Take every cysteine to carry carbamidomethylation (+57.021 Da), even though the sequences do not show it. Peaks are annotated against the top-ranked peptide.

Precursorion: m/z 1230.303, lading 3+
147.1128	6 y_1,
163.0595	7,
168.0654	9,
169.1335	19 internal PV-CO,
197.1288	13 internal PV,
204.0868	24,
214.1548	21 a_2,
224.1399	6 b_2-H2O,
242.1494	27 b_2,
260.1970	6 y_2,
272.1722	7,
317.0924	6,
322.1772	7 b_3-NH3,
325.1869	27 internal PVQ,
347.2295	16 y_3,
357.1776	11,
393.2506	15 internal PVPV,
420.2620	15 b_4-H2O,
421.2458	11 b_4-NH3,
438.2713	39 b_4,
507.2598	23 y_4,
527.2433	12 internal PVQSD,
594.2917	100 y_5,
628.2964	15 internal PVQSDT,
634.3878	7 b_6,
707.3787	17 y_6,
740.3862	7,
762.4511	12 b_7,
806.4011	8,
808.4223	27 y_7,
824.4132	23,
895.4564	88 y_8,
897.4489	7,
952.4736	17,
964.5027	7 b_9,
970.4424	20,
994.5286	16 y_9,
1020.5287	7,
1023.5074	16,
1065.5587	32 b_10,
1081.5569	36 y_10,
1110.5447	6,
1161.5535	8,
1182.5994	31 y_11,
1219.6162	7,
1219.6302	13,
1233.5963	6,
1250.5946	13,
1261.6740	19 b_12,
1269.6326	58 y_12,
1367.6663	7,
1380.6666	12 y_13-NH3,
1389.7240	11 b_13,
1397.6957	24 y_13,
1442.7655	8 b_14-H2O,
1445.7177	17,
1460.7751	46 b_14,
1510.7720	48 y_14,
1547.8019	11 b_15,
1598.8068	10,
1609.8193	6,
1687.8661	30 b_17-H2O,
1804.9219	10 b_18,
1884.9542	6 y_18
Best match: QIPVPVQSDTPVQASSAVSTSVIQSTSVSTISCSIK
Reliability: 99%
Mods: only the fixed ones
Monoisotopic mass: 3687.8877 Da
Intensity explained: 78%
Cleavages seen: 25 of 35

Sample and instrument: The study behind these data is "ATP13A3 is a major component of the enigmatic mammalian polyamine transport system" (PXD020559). Source organism: Cricetulus griseus. Cleaved with trypsin. The data come from Q Exactive HF. The software merged each recognised isotope cluster into one peak at charge 1.